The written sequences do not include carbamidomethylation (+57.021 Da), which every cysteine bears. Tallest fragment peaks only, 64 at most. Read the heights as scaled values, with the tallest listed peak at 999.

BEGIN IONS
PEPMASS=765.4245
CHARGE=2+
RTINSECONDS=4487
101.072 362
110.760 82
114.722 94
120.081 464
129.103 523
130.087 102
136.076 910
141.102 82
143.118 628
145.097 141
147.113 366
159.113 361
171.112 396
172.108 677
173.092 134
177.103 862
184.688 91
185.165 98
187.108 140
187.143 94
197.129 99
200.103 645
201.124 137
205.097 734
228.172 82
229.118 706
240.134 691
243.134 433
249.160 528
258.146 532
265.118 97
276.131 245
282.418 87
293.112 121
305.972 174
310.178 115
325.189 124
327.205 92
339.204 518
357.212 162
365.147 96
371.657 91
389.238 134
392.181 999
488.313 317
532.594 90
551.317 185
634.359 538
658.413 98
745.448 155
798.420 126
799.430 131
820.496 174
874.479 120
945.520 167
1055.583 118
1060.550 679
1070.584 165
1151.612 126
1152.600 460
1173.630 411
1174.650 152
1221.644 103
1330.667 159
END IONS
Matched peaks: 129.103 [y1-H2O] | 130.087 [y1-NH3] | 143.118 [a2] | 147.113 [y1] | 171.112 [b2] | 240.134 [b3-H2O] | 258.146 [b3] | 339.204 [b4-H2O] | 357.212 [b4] | 389.238 [y3] | 488.313 [y4] | 658.413 [y6] | 745.448 [y7] | 874.479 [y8] | 945.520 [y9] | 1060.550 [y10] | 1173.630 [y11]
Plausible peptides:
1. GISVIDAESGIVIEK | secure, 99%
PTMs: none
Elemental formula: C67H116N16O24
Precursor mass error: -0.3 ppm
Matched intensity: 32%
Bond coverage: 11 of 14
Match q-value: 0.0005
Protein match: Lipoprotein (CD630_10800, Q18AT3)
Position in protein: 132-146
Species: Clostridioides difficile

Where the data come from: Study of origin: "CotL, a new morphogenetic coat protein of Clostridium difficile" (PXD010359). Source organism: Clostridioides difficile 630. Conditions of this sample: strain: 630; material: spores; extract: total spore proteins, urea 8 M. The proteins were cleaved with trypsin. Fragmentation by HCD; spectra measured on Q Exactive HF.